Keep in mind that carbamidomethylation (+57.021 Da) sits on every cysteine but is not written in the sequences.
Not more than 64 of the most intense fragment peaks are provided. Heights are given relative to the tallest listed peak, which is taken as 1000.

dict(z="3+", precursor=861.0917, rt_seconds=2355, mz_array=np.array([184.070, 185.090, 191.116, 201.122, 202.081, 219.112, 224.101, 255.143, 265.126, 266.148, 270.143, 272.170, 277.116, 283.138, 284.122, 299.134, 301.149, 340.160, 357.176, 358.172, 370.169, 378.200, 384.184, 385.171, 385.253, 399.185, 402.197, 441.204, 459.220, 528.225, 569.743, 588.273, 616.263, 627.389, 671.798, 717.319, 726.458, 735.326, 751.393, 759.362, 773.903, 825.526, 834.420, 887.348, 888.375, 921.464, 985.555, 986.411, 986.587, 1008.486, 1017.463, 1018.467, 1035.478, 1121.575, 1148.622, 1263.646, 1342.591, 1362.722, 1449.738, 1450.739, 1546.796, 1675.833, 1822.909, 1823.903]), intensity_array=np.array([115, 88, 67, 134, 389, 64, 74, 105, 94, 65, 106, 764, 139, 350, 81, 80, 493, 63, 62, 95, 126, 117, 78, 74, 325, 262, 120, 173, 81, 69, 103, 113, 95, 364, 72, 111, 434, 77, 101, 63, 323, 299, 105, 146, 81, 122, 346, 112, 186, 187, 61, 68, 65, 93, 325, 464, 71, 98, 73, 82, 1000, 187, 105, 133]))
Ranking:
#1 NSVTGGTAAFEPSVDYCVVK(glut)IPR (0.90)
PTMs: glutarylation on K20 | Molecular formula: C113H177N29O38S | Monoisotopic mass: 2580.2530 Da | Precursor mass error: +0.1 ppm | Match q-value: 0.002 | Protein's organism: Homo sapiens | Observed mass: 2580.253 Da
What each peak is:
- 272.170: y2
- 385.253: y3
- 627.389: y4
- 726.458: y5
- 825.526: y6
- 985.555: y7
- 1148.622: y8
- 1263.646: y9
- 1362.722: y10
- 1449.738: y11
- 1546.796: y12
- 773.903: y12²⁺
- 1675.833: y13
- 1822.909: y14
- 202.081: b2
- 301.149: b3
- 402.197: b4
- 459.220: b5
- 759.362: b9
- 1035.478: b11
- 255.143: y2-NH3
- 184.070: b2-H2O
- 283.138: b3-H2O
- 284.122: b3-NH3
- 384.184: b4-H2O
- 385.171: b4-NH3
- 441.204: b5-H2O
- 1017.463: b11-H2O
- 1018.467: b11-NH3
- 185.090: PS internal
- 191.116: AF-CO internal
- 201.122: VT internal
- 219.112: AF internal
- 1450.739: y11 13C
- 1823.903: y14 13C

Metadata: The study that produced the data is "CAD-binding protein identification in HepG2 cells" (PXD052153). organism=Homo sapiens. Experimental condition: strain: HepG2; material: cell lysate; genotype: stable expression of FLAG-tagged CAD; treatment: pull-down with bait FLAG-CAD; extract: anti-FLAG M2 affinity purification, on-bead tryptic digest. Protease for the digest: trypsin. Data were collected with HCD fragmentation on Q Exactive.